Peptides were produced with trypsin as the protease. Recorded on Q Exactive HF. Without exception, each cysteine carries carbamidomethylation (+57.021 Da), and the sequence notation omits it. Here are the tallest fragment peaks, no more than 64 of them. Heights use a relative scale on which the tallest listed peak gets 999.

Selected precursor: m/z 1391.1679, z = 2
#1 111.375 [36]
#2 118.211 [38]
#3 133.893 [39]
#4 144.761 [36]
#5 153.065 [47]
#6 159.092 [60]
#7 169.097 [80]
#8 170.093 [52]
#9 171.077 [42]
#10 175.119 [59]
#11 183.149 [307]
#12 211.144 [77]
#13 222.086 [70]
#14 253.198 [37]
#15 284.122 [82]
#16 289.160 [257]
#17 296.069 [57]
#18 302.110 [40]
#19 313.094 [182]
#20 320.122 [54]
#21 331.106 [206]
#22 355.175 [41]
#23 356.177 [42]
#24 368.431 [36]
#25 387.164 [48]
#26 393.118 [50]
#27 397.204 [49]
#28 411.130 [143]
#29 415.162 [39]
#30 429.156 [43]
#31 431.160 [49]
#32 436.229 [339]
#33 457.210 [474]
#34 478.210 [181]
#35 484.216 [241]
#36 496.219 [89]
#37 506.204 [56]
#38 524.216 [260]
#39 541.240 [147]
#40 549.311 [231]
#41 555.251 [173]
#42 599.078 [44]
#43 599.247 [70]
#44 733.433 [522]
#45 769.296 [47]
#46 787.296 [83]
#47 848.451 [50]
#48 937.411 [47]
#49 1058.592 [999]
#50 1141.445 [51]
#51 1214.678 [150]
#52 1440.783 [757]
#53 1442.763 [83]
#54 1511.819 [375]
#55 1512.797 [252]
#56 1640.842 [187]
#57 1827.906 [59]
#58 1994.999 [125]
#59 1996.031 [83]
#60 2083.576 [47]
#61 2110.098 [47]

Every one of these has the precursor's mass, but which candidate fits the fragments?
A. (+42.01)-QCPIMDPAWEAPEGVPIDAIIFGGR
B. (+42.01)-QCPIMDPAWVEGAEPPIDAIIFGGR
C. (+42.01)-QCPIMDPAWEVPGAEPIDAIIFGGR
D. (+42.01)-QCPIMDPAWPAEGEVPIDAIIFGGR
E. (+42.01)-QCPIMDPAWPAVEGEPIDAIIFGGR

Option A, (+42.01)-QCPIMDPAWEAPEGVPIDAIIFGGR.

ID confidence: good
Matched peaks: 159.092 -> imm. W, 169.097 -> int(PA), 171.077 -> b1, 175.119 -> y1, 183.149 -> int(PI-CO), 211.144 -> int(PI), 284.122 -> int(DPA), 289.160 -> y3, 313.094 -> b2-H2O, 331.106 -> b2, 355.175 -> int(PAW), 387.164 -> int(AWE), 397.204 -> int(PIDA), 411.130 -> b3-NH3, 415.162 -> int(MDPA), 436.229 -> y4, 457.210 -> int(PIMD), 484.216 -> int(PAWE), 524.216 -> b4-NH3, 541.240 -> b4, 549.311 -> y5, 555.251 -> int(PAWEA), 733.433 -> y7, 769.296 -> b6-H2O, 787.296 -> b6, 848.451 -> y8, 1058.592 -> y10, 1214.678 -> y12, 1440.783 -> y14, 1511.819 -> y15, 1640.842 -> y16, 1994.999 -> y19, 2110.098 -> y20